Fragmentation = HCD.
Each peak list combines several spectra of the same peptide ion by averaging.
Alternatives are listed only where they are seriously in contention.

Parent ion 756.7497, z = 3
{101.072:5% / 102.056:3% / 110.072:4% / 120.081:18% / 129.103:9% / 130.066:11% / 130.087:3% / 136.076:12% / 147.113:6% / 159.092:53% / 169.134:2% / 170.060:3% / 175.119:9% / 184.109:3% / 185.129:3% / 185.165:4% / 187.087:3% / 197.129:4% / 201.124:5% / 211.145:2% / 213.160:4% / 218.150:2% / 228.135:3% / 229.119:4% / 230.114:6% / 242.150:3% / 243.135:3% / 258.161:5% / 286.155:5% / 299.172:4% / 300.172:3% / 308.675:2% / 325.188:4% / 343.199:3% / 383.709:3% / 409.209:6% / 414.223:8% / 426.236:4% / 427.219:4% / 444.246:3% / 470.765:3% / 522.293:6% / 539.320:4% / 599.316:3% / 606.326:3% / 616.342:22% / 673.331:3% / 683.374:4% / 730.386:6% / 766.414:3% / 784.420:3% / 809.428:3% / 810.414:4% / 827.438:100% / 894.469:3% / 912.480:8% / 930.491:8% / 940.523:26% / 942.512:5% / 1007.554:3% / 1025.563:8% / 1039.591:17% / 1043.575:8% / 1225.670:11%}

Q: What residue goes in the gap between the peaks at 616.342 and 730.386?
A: A residue mass of 114.043, that of asparagine (N), matches the observed gap of 114.044.

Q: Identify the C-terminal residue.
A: Arginine, R.

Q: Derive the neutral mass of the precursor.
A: The m/z less the proton mass (1.00728), all multiplied by 3, is 2267.227 Da.

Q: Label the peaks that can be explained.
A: 827.438 y_8 | 159.092 immonium W | 940.523 y_9 | 616.342 y_6 | 1039.591 y_10 | 1225.670 y_11 | 175.119 y_1 | 1043.575 b_10 | 1025.563 b_10-H2O | 930.491 b_9 | 912.480 b_9-H2O | 414.223 y_8++ | 230.114 b_2 | 730.386 y_7 | 258.161 int WV-CO | 201.124 int LS | 101.072 a_1 | 286.155 int WV | 539.320 b_5-H2O | 683.374 b_7-H2O | 427.219 b_4-NH3 | 213.160 int VL | 185.165 int VL-CO | 810.414 y_8-NH3 | 325.188 b_3-H2O | 426.236 b_4-H2O | 470.765 y_9++ | 599.316 y_6-NH3 | 300.172 int IW | 242.150 int QI | 343.199 b_3 | 444.246 b_4 | 809.428 y_8-H2O | 308.675 y_6++ | 211.145 int LP

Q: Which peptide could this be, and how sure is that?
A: QTLTIGSTQIWVLPNPSGLSR
Probability correct: 99%
Alternative assignments: nothing close